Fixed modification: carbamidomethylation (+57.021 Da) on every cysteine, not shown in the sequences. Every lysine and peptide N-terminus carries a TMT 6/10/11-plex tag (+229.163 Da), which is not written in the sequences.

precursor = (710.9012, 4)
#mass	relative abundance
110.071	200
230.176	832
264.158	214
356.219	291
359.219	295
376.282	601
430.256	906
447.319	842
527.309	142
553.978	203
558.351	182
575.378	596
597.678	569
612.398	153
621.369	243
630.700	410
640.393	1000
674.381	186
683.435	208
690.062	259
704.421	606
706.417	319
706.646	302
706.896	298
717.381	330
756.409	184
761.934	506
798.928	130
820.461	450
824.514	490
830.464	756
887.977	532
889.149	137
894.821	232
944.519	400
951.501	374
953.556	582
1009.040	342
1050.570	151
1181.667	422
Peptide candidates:
1. EAPLAIELDHDKVMNMQAK | almost certain, 99%
Elemental formula: C116[13C]12H213N28[15N]3O36S2
Calculated mass: 2839.5545 Da
Precursor error: +7.5 ppm
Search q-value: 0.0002
Taxon: Escherichia coli
Precursor neutral mass: 2839.576 Da
Peak labels: 376.282 [y1], 447.319 [y2], 575.378 [y3], 706.417 [y4], 820.461 [y5], 951.501 [y6], 1050.570 [y7], 704.421 [y8 2+], 761.934 [y9 2+], 830.464 [y10 2+], 553.978 [y10 3+], 887.977 [y11 2+], 944.519 [y12 2+], 1009.040 [y13 2+], 359.219 [b1], 430.256 [b2], 527.309 [b3], 640.393 [b4], 824.514 [b6], 953.556 [b7], 1181.667 [b9], 717.381 [b11 2+], 597.678 [b12 3+], 630.700 [b13 3+], 674.381 [b14 3+], 558.351 [y3-NH3], 612.398 [a4], 706.646 [precursor-NH3 4+], 356.219 [int. IEL], 110.071 [imm. H], 706.896 [precursor-NH3 4+ isotope]

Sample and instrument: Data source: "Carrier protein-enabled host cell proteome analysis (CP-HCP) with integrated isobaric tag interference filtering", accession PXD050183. Organism: Escherichia coli. Conditions of this sample: strain: DH5-alpha; material: cell lysate digest; medium: LB broth. Digest: trypsin. Note that the data were acquired on Orbitrap Fusion with HCD fragmentation.